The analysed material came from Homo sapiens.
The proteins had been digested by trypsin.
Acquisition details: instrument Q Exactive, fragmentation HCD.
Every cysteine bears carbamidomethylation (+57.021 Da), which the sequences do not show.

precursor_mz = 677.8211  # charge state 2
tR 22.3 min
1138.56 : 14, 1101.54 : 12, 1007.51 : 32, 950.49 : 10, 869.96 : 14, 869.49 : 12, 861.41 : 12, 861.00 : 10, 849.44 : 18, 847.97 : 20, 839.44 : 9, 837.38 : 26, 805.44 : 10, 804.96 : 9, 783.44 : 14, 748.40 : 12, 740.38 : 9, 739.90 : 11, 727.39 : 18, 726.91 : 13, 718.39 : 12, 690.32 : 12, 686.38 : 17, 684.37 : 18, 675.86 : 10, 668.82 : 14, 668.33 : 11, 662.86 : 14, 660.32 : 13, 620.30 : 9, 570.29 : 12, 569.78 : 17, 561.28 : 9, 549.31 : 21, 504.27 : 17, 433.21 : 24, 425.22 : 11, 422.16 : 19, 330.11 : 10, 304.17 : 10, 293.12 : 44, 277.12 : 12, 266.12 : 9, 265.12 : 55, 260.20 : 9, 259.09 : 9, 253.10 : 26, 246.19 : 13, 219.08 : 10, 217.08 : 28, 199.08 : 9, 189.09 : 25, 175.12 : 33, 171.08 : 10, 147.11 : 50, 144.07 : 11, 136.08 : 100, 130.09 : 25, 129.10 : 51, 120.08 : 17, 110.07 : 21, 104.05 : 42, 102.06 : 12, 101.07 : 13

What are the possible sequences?
DTMGTYHGMTLK 0.99

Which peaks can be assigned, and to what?
104.05 (immonium M); 110.07 (immonium H); 129.10 (y1-H2O); 130.09 (y1-NH3); 136.08 (immonium Y); 147.11 (y1); 189.09 (a2); 199.08 (b2-H2O); 217.08 (b2); 260.20 (y2); 330.11 (b3-H2O); 425.22 (y7++); 504.27 (y9++); 549.31 (y5); 569.78 (y10++); 620.30 (y11++); 668.82 (precursor-H2O++); 686.38 (y6); 849.44 (y7); 950.49 (y8); 1007.51 (y9); 1138.56 (y10)

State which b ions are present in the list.
b2.

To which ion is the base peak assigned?
mz=136.08; ion=immonium Y; description=the immonium ion of tyrosine

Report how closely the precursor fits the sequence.
Since the calculated m/z is 677.8101, the error works out to +16.2 ppm.

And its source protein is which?
Parafibromin (CDC73, Q6P1J9), residues 310 to 321.